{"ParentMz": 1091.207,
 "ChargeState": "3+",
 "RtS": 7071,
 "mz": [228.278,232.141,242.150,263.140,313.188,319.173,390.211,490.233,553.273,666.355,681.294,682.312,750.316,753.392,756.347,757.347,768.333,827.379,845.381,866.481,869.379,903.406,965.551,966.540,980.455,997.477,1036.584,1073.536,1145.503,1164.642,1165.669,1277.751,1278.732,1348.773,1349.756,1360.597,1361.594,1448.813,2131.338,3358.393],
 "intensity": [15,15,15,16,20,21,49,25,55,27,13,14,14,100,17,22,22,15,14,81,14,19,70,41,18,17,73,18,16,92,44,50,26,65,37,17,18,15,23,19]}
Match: M[Oxidation]TQIMFETFNSPAM[Oxidation]YVAIQAVLSLYASGR
Estimated probability: 0.80
Observed mass: 3270.599 Da
Assigned peaks: 753.392 [y7] | 1164.642 [y11] | 866.481 [y8] | 1036.584 [y10] | 965.551 [y9] | 1348.773 [y13] | 553.273 [y5] | 390.211 [y4] | 666.355 [y6] | 490.233 [b4] | 768.333 [b6] | 319.173 [y3] | 313.188 [int(AIQ)] | 1145.503 [b9] | 263.140 [int(YV)] | 232.141 [y2] | 242.150 [int(QI)]

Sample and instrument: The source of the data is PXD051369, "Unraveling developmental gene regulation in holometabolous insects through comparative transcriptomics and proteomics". The sample derives from Bombyx mori. Sample conditions: material: whole animal; time: pupa, day 3 post-pupation; stage: pupa. Protein cleavage by trypsin. MS/MS on Orbitrap Exploris 480, fragmentation by HCD.